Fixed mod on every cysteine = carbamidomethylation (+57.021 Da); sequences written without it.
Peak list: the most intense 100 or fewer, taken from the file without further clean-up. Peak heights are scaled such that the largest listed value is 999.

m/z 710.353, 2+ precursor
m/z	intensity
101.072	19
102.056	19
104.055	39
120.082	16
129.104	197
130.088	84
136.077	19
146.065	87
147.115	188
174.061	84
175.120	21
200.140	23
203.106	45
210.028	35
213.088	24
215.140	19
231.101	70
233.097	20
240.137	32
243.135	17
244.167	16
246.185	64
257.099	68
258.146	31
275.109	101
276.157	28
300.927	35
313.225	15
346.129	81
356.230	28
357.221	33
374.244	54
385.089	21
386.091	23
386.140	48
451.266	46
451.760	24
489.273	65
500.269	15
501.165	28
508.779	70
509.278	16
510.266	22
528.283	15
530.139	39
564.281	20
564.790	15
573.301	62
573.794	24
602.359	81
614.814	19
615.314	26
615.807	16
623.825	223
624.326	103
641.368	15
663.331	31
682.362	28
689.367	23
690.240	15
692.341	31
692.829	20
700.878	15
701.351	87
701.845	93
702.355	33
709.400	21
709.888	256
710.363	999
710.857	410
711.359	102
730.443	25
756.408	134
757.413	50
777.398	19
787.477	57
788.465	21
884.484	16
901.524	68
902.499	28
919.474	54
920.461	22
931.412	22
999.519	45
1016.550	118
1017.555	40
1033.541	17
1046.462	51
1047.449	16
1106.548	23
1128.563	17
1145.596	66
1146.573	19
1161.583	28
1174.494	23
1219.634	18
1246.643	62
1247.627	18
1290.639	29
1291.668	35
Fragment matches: y1 +K = 147.115; y2 +V = 246.185; y3 +Q = 374.244; y4 +D = 489.273; y5 +L = 602.359; y7 +GK = 787.477; y8 +N = 901.524; y8(2+) = 451.266; y9 +D = 1016.550; y9(2+) = 508.779; y10 +E = 1145.596; y10(2+) = 573.301; y11 +T = 1246.643; y11(2+) = 623.825; b1 +[Acetyl]-M = 174.061; b2 +T = 275.109; b9 = 1046.462; y1-H2O = 129.104; y1-NH3 = 130.088; y3-NH3 = 357.221; y9-NH3 = 999.519; y9-NH3(2+) = 500.269; y10-NH3 = 1128.563; y10-NH3(2+) = 564.790; y11-H2O(2+) = 614.814; y11-NH3(2+) = 615.314; b2-H2O = 257.099; b3-H2O = 386.140; a1 = 146.065; precursor-H2O(2+) = 701.351; precursor-NH3(2+) = 701.845; int. TE-CO = 203.106; int. TE-H2O = 213.088; int. TE = 231.101; int. TED = 346.129; imm(Q) = 101.072; imm(E) = 102.056; imm(M) = 104.055; y9(2+) 13C = 509.278; y11(2+) 13C = 624.326; y9 13C = 1017.555
What it could be:
1. [Acetyl]-MTEDNGKLDQVK: 0.99
PTMs: acetylation on the N-terminus | Elemental formula: C58H98N16O23S | Calculated mass: 1418.6711 Da | Intensity explained: 46% | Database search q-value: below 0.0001 | From protein: CsbD family protein (CKN69_06385, A0A2R8A3H7) | Protein's organism: Carnobacterium divergens | Order not shown by the fragments: G6-K7

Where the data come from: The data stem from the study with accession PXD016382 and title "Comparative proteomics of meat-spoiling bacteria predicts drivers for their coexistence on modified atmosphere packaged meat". The sample: material: bacterial cells; medium: meat simulation medium; time: exponential growth phase. Proteins were digested with trypsin. Instrument: Q Exactive HF-X (fragmentation by HCD).